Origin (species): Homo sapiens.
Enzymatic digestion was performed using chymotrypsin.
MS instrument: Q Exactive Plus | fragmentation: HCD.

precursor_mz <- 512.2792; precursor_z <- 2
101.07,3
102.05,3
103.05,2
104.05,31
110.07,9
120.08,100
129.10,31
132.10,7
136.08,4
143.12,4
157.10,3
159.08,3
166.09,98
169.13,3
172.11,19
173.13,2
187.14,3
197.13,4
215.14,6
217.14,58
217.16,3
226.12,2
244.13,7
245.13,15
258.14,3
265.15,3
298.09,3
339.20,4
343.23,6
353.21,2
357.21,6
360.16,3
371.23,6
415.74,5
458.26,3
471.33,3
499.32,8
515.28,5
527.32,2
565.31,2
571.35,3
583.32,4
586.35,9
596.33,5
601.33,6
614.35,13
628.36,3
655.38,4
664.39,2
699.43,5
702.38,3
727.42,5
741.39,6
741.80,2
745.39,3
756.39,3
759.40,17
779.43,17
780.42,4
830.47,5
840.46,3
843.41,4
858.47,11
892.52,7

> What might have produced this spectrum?
MLDKLTGVF (confident)

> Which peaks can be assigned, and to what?
104.05 -> imm. M, 120.08 -> imm. F, 129.10 -> int GV-CO, 157.10 -> int GV, 159.08 -> int TG, 166.09 -> y1, 187.14 -> int LT-CO, 197.13 -> int LT-H2O, 215.14 -> int LT, 217.14 -> a2, 244.13 -> int DK, 245.13 -> b2, 258.14 -> int TGV, 265.15 -> y2, 343.23 -> int KLT, 357.21 -> int LDK, 360.16 -> b3, 371.23 -> int LTGV, 458.26 -> int DKLT, 583.32 -> b5-H2O, 601.33 -> b5, 702.38 -> b6, 741.39 -> b7-H2O, 759.40 -> b7, 779.43 -> y7, 840.46 -> b8-H2O, 858.47 -> b8, 892.52 -> y8

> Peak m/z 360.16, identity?
The signal at m/z 360.16 corresponds to b3, namely the first 3 residues (MLD), charge 1+.

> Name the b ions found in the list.
b2, b3, b5, b6, b7 and b8.

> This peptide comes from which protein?
Small ribosomal subunit protein eS4, X isoform (RPS4X, P62701), residues 19 to 27 (shared; other genes: 2).